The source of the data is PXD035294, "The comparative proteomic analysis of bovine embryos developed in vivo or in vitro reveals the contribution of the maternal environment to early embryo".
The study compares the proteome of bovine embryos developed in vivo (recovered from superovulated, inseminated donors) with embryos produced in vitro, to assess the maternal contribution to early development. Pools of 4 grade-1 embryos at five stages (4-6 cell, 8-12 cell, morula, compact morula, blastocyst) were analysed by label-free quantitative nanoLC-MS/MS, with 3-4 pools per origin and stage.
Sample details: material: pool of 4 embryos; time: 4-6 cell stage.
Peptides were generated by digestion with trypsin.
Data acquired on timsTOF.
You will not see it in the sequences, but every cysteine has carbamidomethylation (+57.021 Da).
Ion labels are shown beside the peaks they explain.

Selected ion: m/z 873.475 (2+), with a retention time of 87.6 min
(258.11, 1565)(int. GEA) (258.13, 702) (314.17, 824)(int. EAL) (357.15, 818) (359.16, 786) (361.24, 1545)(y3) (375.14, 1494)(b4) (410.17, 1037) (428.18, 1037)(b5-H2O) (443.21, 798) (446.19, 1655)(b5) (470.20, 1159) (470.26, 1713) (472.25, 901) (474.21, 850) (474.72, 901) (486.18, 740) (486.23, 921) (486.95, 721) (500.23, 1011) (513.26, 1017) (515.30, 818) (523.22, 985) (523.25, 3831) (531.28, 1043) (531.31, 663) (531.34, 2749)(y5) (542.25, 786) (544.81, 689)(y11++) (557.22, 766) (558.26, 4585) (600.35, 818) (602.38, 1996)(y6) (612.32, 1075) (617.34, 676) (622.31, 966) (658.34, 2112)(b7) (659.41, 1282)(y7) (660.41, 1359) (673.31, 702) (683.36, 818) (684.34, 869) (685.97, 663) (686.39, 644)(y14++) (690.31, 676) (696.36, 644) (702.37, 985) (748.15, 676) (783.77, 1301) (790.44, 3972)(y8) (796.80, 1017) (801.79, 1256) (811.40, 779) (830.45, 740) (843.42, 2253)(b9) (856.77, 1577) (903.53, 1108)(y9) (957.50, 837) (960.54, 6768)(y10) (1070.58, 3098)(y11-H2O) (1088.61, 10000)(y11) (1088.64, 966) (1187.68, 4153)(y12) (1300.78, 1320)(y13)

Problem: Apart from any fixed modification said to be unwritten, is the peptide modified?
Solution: None to report.

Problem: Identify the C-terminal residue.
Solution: K, that is, lysine.

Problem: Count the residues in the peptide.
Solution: Residues: 18.

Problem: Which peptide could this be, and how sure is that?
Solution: STGEALVQGLMGAAVTLK
Assignment confidence: firm

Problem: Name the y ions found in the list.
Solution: y3, y5, y6, y7, y8, y9, y10, y11, y12, y13 and y14.

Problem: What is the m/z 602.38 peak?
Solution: m/z 602.38 = y6; the last 6 residues (AAVTLK), charge 1+.

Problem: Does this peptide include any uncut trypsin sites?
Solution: Zero missed sites.